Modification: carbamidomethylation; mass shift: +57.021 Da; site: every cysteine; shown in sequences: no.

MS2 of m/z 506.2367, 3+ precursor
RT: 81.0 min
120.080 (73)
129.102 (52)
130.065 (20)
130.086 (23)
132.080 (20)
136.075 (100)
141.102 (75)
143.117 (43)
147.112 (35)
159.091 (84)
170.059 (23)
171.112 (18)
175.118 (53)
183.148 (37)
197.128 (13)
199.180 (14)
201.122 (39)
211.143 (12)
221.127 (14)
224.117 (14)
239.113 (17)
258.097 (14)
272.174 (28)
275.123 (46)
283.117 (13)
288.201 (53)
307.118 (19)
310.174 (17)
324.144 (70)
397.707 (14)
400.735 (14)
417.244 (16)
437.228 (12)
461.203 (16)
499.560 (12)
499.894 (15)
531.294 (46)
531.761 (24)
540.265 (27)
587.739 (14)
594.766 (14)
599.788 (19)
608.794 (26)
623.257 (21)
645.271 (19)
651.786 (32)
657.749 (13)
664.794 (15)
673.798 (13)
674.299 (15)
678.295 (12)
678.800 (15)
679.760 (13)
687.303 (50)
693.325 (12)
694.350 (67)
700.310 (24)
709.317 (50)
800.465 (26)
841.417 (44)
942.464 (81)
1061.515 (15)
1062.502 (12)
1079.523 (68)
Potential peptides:
* VAGTPELSVEWYK + a calcium ion in place of two protons (+37.947 Da) (site open) | tentative
Observed mass: 1515.688 Da
Peak labels:
147.112  y1 +K
310.174  y2 +Y
594.766  y9^2+
673.798  y11^2+ +GT
709.317  y12^2+ +A
171.112  b2 +VA
129.102  y1-18
130.086  y1-17
664.794  y11-18^2+
700.310  y12-18^2+
143.117  a2
136.075  imm(Y)
159.091  imm(W)
674.299  y11^2+ 13C

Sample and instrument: Sample species: Mus musculus. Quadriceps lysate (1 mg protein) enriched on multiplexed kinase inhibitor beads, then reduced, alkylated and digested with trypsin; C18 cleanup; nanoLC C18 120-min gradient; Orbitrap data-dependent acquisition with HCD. Conditions of this sample: strain: C57BL/6J; material: quadriceps muscle; extract: multiplexed kinase inhibitor bead enrichment. Protein digestion was performed with trypsin. Data were collected with HCD fragmentation on Q Exactive HF.